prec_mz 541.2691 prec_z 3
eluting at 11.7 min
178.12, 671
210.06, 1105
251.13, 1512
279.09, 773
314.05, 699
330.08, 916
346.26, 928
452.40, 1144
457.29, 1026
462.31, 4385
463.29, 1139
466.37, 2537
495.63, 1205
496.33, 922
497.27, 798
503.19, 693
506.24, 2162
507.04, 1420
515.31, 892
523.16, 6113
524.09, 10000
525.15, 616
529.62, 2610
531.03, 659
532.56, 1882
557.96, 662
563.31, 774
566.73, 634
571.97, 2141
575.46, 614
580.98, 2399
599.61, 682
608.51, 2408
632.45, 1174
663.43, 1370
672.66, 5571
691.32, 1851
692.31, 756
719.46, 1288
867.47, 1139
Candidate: DYQRQPDSGISSIR
Assignment confidence: confident
Formula: C67H108N22O25 | Share of listed intensity explained: 67% | Bonds covered: 9 of 13 | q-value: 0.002 | Protein: Dolichyl-diphosphooligosaccharide--protein glycosyltransferase subunit 1 (RPN1, P04843) | Organism: Homo sapiens | Measured neutral mass: 1620.785 Da | Residues whose order the peaks leave open: P6-D7, S11-R14
Annotated peaks: 462.31 y4; 575.46 y5; 632.45 y6; 719.46 y7; 466.37 y9^2+; 608.51 y11^2+; 672.66 y12^2+; 503.19 y13^3+; 279.09 b2; 563.31 b4; 691.32 b5; 346.26 b5^2+; 452.40 b7^2+; 495.63 b8^2+; 524.09 b9^2+; 580.98 b10^2+; 457.29 y9-H2O^2+; 599.61 y11-H2O^2+; 515.31 b9-H2O^2+; 571.97 b10-H2O^2+; 251.13 a2; 663.43 y12-H2O^2+ or a5; 463.29 y4 isotope; 692.31 b5 isotope

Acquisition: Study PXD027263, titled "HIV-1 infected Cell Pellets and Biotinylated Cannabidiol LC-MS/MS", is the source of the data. Derived from Homo sapiens. Conditions of this sample: strain: U1 (HIV-1 infected promonocytic cell line); material: cell lysate, PMA-differentiated monocyte-derived macrophages; treatment: D-biotin (control bait); extract: streptavidin pull-down, high salt wash (TNE300 + 0.1% NP40). For digestion, trypsin was used. Instrument: Orbitrap Fusion, CID. The fragment scans are low resolution (about ±0.5 m/z).